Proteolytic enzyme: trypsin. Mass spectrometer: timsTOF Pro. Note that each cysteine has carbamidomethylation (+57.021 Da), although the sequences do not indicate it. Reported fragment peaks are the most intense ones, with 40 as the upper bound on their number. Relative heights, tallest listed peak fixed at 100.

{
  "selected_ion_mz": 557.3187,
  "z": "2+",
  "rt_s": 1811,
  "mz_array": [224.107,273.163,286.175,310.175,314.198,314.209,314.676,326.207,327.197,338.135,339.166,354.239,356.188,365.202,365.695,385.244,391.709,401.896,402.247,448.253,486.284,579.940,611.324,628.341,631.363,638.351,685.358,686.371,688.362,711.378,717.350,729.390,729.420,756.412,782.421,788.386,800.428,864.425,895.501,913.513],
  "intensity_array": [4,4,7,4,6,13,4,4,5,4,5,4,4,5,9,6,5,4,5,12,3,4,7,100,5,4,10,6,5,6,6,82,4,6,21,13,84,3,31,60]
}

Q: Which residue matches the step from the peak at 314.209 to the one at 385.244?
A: Subtraction gives 71.035, which matches the residue mass of alanine (A) (71.037).

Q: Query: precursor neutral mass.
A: 1112.623 Da, obtained as 2 × (m/z − 1.00728).

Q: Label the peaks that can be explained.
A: y3 +QVR (402.247), y5 +PE (628.341), y5++ (314.676), y6 +T (729.390), y6++ (365.202), y7 +A (800.428), y8 +L (913.513), b3 +SLL (314.209), b4 +A (385.244), y5-NH3 (611.324), y6-H2O (711.378), y6-H2O++ (356.188), y7-H2O (782.421), y7-H2O++ (391.709), y8-H2O (895.501), y8-H2O++ (448.253), internal LAT (286.175)

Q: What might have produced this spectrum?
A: SLLATPEQVR (prob. 0.99)

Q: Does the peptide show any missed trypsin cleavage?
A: Count: 0.

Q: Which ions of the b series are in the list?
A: b3 and b4.